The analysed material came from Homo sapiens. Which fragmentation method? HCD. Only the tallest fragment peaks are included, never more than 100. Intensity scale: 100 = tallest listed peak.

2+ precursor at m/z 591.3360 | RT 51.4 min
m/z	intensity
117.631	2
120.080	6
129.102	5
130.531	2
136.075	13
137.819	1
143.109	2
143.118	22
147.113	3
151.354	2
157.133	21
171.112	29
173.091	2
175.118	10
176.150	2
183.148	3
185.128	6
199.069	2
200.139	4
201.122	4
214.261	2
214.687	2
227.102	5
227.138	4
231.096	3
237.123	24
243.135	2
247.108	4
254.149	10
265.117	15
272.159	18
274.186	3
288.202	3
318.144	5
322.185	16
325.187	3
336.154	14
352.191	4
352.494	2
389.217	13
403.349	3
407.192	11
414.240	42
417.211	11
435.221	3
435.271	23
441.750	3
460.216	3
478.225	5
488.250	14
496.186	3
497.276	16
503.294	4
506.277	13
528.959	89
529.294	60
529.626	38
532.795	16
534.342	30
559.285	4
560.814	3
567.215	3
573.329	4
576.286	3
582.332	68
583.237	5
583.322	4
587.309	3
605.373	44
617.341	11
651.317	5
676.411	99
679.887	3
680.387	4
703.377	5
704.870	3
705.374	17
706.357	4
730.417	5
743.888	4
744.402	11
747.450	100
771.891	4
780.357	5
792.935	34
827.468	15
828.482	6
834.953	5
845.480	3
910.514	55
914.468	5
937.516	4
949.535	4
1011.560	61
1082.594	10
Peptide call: VATYAAAVLFR (99%)
Mods: none
Chemical formula: C56H88N14O14
Calculated monoisotopic mass: 1180.6604 Da
Mass error: -2.5 ppm
From protein: Catenin beta-1 (CTNNB1, P35222)
Position in protein: 651-661
Protein's organism: Homo sapiens
Measured neutral mass: 1180.657 Da
Order taken from the database: none
Ions assigned: {"y1": 175.118, "y2": 322.185, "y3": 435.271, "y4": 534.342, "y5": 605.373, "y6": 676.411, "y7": 747.450, "y8": 910.514, "y9": 1011.560, "y9^2": 506.277, "y10": 1082.594, "b2": 171.112, "b3": 272.159, "b4": 435.221, "y7-NH3": 730.417, "y9-H2O^2": 497.276, "y10-H2O^2": 532.795, "b3-H2O": 254.149, "b4-H2O": 417.211, "b5-H2O": 488.250, "b6-H2O": 559.285, "a2": 143.118, "prec-H2O^2": 582.332, "int AT": 173.091, "int TY-CO": 237.123, "int TY-H2O": 247.108, "int TY": 265.117, "int ATY-H2O": 318.144, "int ATY": 336.154, "int ATYA": 407.192, "imm(F)": 120.080, "imm(Y)": 136.075}